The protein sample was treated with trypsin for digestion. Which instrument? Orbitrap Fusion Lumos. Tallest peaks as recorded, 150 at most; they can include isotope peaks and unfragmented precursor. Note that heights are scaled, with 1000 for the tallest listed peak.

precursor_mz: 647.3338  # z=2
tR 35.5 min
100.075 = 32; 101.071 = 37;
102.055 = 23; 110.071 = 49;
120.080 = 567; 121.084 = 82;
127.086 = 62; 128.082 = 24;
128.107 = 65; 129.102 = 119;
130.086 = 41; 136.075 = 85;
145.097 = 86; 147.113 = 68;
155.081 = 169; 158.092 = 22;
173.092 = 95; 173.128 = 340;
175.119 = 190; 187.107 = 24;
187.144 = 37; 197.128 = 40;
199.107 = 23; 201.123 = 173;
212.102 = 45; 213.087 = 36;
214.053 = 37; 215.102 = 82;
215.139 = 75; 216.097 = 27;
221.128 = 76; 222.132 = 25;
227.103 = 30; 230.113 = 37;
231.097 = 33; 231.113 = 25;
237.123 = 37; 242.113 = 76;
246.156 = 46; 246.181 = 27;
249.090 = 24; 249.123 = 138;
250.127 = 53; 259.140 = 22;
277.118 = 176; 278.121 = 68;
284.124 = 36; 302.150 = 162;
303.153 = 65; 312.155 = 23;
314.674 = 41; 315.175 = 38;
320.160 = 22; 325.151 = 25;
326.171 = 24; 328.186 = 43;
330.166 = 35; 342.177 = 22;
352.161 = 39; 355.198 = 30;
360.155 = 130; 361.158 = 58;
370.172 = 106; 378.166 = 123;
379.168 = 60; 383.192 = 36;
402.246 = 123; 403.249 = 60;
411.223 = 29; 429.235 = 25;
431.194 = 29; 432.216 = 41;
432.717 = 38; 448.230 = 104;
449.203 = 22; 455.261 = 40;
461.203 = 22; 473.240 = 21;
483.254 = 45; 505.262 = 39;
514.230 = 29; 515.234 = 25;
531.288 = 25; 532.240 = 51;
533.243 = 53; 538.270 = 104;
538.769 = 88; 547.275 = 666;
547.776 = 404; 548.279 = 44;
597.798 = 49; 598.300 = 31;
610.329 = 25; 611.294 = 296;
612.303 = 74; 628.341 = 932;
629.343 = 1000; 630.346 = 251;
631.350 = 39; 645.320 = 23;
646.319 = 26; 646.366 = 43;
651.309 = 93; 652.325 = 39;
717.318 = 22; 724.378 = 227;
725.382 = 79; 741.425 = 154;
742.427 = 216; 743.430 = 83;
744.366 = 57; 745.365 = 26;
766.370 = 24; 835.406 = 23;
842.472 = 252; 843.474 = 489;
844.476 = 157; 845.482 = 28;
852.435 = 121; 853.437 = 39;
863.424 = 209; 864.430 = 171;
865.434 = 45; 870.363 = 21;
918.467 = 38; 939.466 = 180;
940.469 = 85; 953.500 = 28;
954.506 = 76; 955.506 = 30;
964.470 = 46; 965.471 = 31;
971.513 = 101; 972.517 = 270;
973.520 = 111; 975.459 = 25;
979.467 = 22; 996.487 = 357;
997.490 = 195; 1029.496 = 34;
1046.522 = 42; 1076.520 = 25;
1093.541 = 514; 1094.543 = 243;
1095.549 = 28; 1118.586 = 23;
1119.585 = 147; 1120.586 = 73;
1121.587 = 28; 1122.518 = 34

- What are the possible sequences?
  VTPGSQIYSWR (99%)

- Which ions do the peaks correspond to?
  175.12 is y(1), 448.23 is y(3), 611.29 is y(4), 724.38 is y(5), 852.44 is y(6), 939.47 is y(7), 996.49 is y(8), 1093.54 is y(9), 547.28 is y(9)²⁺, 597.80 is y(10)²⁺, 201.12 is b(2), 355.20 is b(4), 158.09 is y(1)-NH3, 835.41 is y(6)-NH3, 979.47 is y(8)-NH3, 1076.52 is y(9)-NH3, 538.27 is y(9)-H2O²⁺, 173.13 is a(2), 242.11 is PGS internal, 370.17 is PGSQ internal, 483.25 is PGSQI internal, 646.32 is PGSQIY internal, 101.07 is imm(Q), 136.08 is imm(Y), 538.77 is y(9)-H2O²⁺ M+1, 547.78 is y(9)²⁺ M+1, 548.28 is y(9)²⁺ M+2, 598.30 is y(10)²⁺ M+1, 725.38 is y(5) M+1, 853.44 is y(6) M+1, 940.47 is y(7) M+1, 997.49 is y(8) M+1, 1094.54 is y(9) M+1, 1095.55 is y(9) M+2
Likely also present: ATFETLPEGVAR (2+), giving 173.09 is b(2), 246.16 is y(2), 320.16 is b(3), 402.25 is y(4), 449.20 is b(4), 531.29 is y(5), 628.34 is y(6), 741.43 is y(7), 842.47 is y(8), 971.51 is y(9), 1118.59 is y(10)